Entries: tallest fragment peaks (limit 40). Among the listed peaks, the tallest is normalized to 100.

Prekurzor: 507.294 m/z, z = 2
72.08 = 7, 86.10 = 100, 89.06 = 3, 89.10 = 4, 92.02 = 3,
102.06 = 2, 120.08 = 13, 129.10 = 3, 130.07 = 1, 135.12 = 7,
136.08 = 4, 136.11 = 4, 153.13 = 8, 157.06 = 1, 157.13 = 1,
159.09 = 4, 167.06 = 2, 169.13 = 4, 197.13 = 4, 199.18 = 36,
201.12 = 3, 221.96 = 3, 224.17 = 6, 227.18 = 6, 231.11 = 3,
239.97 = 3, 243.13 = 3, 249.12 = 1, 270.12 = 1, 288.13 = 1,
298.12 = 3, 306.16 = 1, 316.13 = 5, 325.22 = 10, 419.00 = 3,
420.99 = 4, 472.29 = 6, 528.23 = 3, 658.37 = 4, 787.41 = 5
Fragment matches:
imm L/I 86.10
a2 199.18
imm F 120.08
y3 325.22
y1 153.13
y1-H2O 135.12
y2 224.17
y4 472.29
b2 227.18
y6 787.41
int EW 316.13
y1-NH3 136.11
y5 658.37
imm W 159.09
int FT-H2O 231.11
int IE 243.13
int EW-H2O 298.12
imm E 102.06
int EW-CO 288.13
int FT 249.12
Candidate sequences:
1. IIEWFTAK(+6.02), very high, 99%
Monoisotopic mass: 1012.5689 Da | Explained intensity: 80% | Backbone bonds with an ion: 6 of 7 | Source protein: Ectonucleotide pyrophosphatase/phosphodiesterase family member 5 (Enpp5, Q9EQG7) | Residues: 170-177

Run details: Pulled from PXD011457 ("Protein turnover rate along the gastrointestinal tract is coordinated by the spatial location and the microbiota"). Biological source: Mus musculus. The sample was digested using trypsin. Fragmentation = HCD.